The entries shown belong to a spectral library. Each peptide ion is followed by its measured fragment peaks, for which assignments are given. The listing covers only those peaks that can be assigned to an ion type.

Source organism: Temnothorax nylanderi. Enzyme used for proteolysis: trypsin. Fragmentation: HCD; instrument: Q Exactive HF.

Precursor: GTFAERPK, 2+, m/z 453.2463
120.081	100 "Imm-F"
129.103	79 "y1-H2O"
130.087	69 "y1-NH3"
131.082	26 "a2"
147.113	67 "y1"
159.077	15 "b2"
244.165	13 "y2"
288.132	16 "b3-H2O"
292.164	22 "y5-NH3²⁺"
374.211	22 "y6²⁺"
400.268	16 "y3"
529.311	38 "y4"
583.320	23 "y5-NH3"
600.350	83 "y5"
747.414	42 "y6"
Estimated confidence: near certain, 99%

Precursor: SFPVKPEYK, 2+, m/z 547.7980
120.081	15 "Imm-F"
129.102	34 "y1-H2O"
130.087	10 "y1-NH3"
136.076	9 "Imm-Y"
147.113	11 "y1"
207.113	100 "a2"
235.109	10 "b2"
310.178	22 "y2"
325.223	8 "int PVK"
355.198	4 "int KPE"
390.167	7 "int PEY"
430.748	49 "y7²⁺"
504.281	5 "y8²⁺"
518.262	4 "y4-H2O"
536.272	45 "y4"
551.322	8 "int PVKPE"
646.353	5 "y5-H2O"
647.340	3 "y5-NH3"
664.367	24 "y5"
714.381	5 "int PVKPEY"
763.432	10 "y6"
842.480	4 "y7-H2O"
860.491	32 "y7"
Estimated confidence: near certain, 99%

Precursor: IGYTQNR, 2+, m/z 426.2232
112.088	9 "Imm-R-NH3"
136.076	81 "Imm-Y"
171.112	15 "b2"
175.120	11 "y1"
417.220	9 "y3"
518.270	40 "y4"
681.332	33 "y5"
738.356	100 "y6"
Estimated confidence: near certain, 99%

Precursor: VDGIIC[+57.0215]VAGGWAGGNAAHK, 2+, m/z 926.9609
232.113	25 "int C[+57.0215]V-CO"
260.108	20 "int C[+57.0215]V"
266.161	20 "y2-H2O"
272.125	37 "b3"
284.171	16 "y2"
286.142	23 "int DGI"
357.215	50 "a4"
385.210	38 "b4"
399.223	20 "int DGII"
654.337	24 "y7"
725.380	26 "y8"
968.459	37 "y10"
1025.495	65 "y11"
1096.533	100 "y12"
1195.597	37 "y13"
1355.638	70 "y14"
1468.722	30 "y15"
Estimated confidence: near certain, 99%

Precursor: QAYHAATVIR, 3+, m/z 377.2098
136.076	73 "Imm-Y"
175.119	83 "y1"
182.092	16 "b2-H2O"
241.611	39 "b4-H2O²⁺"
271.177	24 "y2-NH3"
277.131	25 "b5-H2O²⁺"
288.203	100 "y2"
345.156	19 "b3-H2O"
384.231	39 "y7²⁺"
387.273	50 "y3"
482.214	21 "b4-H2O"
483.198	72 "b4-NH3"
488.320	64 "y4"
541.348	14 "y5-H2O"
554.238	60 "b5-NH3"
559.360	61 "y5"
625.271	20 "b6-NH3"
630.397	58 "y6"
Estimated confidence: near certain, 99%